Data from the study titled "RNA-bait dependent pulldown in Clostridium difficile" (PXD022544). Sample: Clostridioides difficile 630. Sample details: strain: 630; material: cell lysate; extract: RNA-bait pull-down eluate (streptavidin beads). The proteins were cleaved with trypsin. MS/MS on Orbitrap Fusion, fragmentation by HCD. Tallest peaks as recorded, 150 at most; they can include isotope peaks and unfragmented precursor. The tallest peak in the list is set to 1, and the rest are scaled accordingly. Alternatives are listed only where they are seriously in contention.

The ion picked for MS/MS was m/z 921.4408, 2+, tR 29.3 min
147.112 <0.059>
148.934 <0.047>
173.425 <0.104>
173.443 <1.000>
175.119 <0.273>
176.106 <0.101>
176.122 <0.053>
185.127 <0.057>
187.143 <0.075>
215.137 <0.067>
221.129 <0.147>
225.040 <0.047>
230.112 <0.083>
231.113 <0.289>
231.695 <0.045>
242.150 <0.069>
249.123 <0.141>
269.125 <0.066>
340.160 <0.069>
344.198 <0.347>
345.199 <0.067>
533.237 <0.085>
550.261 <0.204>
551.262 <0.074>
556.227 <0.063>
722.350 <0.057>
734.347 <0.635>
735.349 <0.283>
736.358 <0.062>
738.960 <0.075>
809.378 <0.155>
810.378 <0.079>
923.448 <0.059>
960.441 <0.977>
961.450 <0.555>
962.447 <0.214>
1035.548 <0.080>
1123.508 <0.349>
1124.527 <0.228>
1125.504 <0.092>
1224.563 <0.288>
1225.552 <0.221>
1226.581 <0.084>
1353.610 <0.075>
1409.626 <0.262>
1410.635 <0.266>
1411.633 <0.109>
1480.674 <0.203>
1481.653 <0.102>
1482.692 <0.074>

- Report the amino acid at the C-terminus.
  Arginine, symbol R.

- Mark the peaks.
  y1 175.119, y1 iso1 176.122, internal LA 185.127, internal TL-CO 187.143, internal TL 215.137, a2 221.129, internal QT 230.112, b2-H2O 231.113, internal LAG 242.150, b2 249.123, b3-H2O 344.198, b3-H2O iso1 345.199, y4-NH3 533.237, y4 550.261, y4 iso1 551.262, y6 734.347, y6 iso1 735.349, y6 iso2 736.358, y8 960.441, y8 iso1 961.450, y8 iso2 962.447, y9 1123.508, y10 1224.563, y12 1409.626, y12 iso1 1410.635, y12 iso2 1411.633, y13 1480.674

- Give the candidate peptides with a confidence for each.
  {"FTLAGQTYPEPSPYDR": 0.99}